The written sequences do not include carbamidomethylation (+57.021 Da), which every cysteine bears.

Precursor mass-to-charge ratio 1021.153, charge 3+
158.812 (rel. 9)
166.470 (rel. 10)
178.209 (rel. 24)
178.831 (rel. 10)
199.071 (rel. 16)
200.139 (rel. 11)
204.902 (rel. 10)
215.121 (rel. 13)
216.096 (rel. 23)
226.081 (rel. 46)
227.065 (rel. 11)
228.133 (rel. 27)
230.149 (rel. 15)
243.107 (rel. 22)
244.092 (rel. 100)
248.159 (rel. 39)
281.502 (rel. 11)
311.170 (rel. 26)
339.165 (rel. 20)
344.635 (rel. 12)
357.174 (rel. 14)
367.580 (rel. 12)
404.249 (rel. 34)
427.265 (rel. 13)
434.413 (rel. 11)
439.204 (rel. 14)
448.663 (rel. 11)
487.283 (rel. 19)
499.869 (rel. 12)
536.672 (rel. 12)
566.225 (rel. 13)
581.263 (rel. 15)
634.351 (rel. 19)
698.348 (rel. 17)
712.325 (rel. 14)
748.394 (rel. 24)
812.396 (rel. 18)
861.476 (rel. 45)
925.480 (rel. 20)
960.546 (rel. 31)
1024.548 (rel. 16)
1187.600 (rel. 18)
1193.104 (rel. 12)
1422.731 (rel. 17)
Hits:
#1 ENINQDSKGNVTM[Oxidation]KGNQYVLNFM[Oxidation]GVTK (90%)
Modifications: oxidation on M13 and oxidation on M23 | Share of listed intensity explained: 70% | Backbone bonds with an ion: 9 of 26 | From protein: Possible lipoprotein carrier protein LolA (Fjoh_2111, A5FI22) | Location: 56-82 | Measured neutral mass: 3060.437 Da
Ions assigned: 248.16: y2, 404.25: y4, 698.35: y6, 812.40: y7, 925.48: y8, 1024.55: y9, 1187.60: y10, 244.09: b2, 357.17: b3, 230.15: y2-H2O, 487.28: y5-CH4SO, 634.35: y6-CH4SO, 748.39: y7-CH4SO, 861.48: y8-CH4SO, 960.55: y9-CH4SO, 1422.73: y13-CH4SO, 226.08: b2-H2O, 227.07: b2-NH3, 339.17: b3-H2O, 581.26: b5-H2O, 216.10: a2, 200.14: int. NI-CO, 228.13: int. NI, 243.11: int. NQ

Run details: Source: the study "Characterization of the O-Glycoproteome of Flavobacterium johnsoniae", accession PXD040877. The biological material was derived from Flavobacterium johnsoniae UW101. The sample: strain: UW101; material: soluble fraction; extract: SDS-PAGE gel bands, trypsin digest. The proteins had been digested by trypsin. The instrument in this experiment was Orbitrap Fusion Lumos.